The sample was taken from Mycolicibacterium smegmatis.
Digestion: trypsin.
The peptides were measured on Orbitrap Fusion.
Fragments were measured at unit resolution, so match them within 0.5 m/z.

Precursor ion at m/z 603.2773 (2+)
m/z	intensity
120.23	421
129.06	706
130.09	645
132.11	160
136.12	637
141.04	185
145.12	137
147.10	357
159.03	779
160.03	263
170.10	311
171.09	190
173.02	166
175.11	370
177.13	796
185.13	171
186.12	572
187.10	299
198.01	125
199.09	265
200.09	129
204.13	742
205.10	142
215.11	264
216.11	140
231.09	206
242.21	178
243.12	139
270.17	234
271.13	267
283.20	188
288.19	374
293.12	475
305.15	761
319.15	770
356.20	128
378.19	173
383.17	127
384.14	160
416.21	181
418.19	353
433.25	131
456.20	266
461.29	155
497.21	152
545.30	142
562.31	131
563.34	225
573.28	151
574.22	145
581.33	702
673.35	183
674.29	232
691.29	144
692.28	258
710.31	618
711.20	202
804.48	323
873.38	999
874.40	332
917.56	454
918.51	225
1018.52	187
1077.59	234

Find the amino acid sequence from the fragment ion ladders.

Neutral mass 1204.540 Da (precursor m/z 603.2773, 2+).

y ladder (C-terminus first), start = water + proton (19.018):
y1 147.10: +128.08 = K/Q
y2 204.13: +57.03 = G
y3 319.15: +115.02 = D
y4 418.19: +99.04 = V
y5 581.33: +163.14 = Y
y6 710.31: +128.98 = E
y7 873.38: +163.07 = Y
y9 1077.59: +204.21 = a gap that may be F + G, or G + M(+15.99) (this step gives no order)
MH+ exceeds the last y ion by 127.96, corresponding to a gap that may be K/Q, or A + G (this step gives no order)

b series | from N-terminus | start H+ (1.007):
b ion 129.06: +128.05 = a gap that may be K/Q, or A + G (this step gives no order)
b ion 186.12: +57.06 = G

From b 186.12, y 873.38 and the neutral mass: 147.05 = F

These steps get as far as [gap 128.05]GFYEYVDG(K/Q), leaving the gaps open.

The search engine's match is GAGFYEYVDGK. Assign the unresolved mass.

The gap of 128.05 is GA, calculated 128.059.
Its calculated mass is 1204.540 Da, and the precursor gives 1204.540.

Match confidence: 0.99
Fragment annotation: Imm-F 120.23; b2 129.06; Imm-Y 136.12; y1 147.10; b3 186.12; y2 204.13; a4 305.15; y3 319.15; y4 418.19; y5 581.33; y6-18 692.28; y6 710.31; y6 13C 711.20; y7 873.38; y7 13C 874.40; y9 1077.59